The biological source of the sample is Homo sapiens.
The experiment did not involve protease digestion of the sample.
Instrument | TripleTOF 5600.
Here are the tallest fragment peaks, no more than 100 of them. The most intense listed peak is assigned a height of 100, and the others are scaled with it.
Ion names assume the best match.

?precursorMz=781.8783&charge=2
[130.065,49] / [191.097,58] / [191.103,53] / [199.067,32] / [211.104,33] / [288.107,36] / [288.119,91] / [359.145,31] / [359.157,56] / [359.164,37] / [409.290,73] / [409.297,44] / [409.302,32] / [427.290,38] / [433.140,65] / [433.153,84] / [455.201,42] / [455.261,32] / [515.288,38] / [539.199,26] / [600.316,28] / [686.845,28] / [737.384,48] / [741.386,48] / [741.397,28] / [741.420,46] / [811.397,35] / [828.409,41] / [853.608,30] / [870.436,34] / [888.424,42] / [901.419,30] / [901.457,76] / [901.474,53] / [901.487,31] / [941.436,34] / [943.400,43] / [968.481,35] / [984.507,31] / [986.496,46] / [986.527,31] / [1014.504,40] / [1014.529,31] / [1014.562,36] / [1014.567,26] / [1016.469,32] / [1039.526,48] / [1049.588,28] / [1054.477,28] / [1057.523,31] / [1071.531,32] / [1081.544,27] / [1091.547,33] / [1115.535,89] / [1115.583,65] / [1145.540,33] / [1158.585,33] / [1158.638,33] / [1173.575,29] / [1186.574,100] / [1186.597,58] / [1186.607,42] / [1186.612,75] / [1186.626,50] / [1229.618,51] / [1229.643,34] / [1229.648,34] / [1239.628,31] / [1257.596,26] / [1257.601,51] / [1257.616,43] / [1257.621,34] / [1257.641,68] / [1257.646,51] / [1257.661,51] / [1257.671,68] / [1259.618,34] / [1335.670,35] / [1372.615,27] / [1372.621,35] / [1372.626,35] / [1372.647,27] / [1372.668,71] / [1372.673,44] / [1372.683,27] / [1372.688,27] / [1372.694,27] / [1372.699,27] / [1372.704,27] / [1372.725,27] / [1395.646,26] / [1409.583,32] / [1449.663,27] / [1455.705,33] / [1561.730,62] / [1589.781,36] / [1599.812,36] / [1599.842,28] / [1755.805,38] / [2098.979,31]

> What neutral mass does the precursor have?
From (m/z − 1.00728) × 2 we get 1561.742 Da.

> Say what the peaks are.
  191.103 y2+
  1091.547 y10+
  1449.663 y13+
  741.386 b6+
  828.409 b7+
  1014.504 b8+
  1115.535 b9+
  1186.574 b10+
  1257.621 b11+
  1372.647 b12+
  288.119 y3-H2O+
  359.157 y4-H2O+
  211.104 b2-NH3+
  811.397 b7-NH3+
  1239.628 b11-H2O+
  1455.705 b13-H2O+
  986.496 a8+
  1158.585 a10+
  1229.618 a11+

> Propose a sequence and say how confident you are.
LNEDLRSWTAADTA - 0.99

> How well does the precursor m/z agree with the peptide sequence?
Theory gives m/z 781.8759; the error is then +3.1 ppm.